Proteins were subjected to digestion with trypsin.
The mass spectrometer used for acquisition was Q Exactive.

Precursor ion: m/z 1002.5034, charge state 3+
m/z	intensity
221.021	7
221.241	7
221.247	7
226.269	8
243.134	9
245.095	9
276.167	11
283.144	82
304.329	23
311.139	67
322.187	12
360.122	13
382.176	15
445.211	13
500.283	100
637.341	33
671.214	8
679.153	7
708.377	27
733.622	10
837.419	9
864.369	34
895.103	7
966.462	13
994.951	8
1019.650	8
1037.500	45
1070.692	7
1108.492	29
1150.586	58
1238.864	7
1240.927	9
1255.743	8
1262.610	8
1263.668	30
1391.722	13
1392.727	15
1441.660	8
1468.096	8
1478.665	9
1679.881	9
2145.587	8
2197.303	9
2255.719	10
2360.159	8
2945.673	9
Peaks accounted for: 283.144: a2, 311.139: b2, 382.176: b3, 500.283: y4, 637.341: y5, 708.377: y6, 837.419: y7, 966.462: y8, 1037.500: y9, 1150.586: y10, 1263.668: y11, 1391.722: y12, 1392.727: y12 isotope
ID: YFASSGTVTINADSTVQILAEEAHPLDR [90%]
Formula: C131H205N35O46 | Share of listed intensity explained: 59% | Observed mass: 3004.488 Da | Residues the ladder does not order: Y1-F2, S4-V16, P25-R28